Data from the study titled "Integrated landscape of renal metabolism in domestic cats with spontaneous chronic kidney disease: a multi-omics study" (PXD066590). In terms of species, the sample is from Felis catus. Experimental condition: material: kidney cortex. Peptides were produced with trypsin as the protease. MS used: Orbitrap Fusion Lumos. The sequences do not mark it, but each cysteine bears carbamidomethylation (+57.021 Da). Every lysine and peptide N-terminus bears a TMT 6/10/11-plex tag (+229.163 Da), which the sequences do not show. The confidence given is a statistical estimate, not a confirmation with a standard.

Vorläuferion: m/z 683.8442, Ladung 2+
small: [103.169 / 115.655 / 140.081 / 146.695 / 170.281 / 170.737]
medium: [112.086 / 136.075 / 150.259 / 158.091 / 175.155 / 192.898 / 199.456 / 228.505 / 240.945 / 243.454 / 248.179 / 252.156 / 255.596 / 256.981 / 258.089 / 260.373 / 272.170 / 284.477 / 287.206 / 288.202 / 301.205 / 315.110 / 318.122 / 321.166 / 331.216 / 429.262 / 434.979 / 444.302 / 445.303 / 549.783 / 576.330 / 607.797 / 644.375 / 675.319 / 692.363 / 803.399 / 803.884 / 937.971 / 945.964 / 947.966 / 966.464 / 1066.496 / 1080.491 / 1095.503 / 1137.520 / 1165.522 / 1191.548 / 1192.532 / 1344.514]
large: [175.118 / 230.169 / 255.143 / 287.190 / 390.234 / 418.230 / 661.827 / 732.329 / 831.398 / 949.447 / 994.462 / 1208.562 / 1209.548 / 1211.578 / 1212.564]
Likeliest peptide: GMPCGVYTPR (secure)
Modifications: only the fixed ones
Calculated monoisotopic mass: 1365.6736 Da
Error: +0.2 ppm
Intensity explained: 46%
Bond coverage: 8 of 9
From protein: Insulin-like growth factor-binding protein 4 (IGFBP4, A0ABI7ZTT4)
Position in protein: 64-73
Species: Felis catus
Measured neutral mass: 1365.674 Da
What each peak is: {"y1": 175.118, "y2": 272.170, "y6": 692.363, "y8": 949.447, "y9": 1080.491, "b1": 287.190, "b2": 418.230, "b4": 675.319, "b5": 732.329, "b6": 831.398, "b7": 994.462, "b8": 1095.503, "y1-NH3": 158.091, "y2-NH3": 255.143, "a2": 390.234, "a6": 803.399, "a7": 966.464, "internal-PCG": 315.110, "R-NH3 immonium": 112.086, "Y immonium": 136.075, "intact tag": 230.169}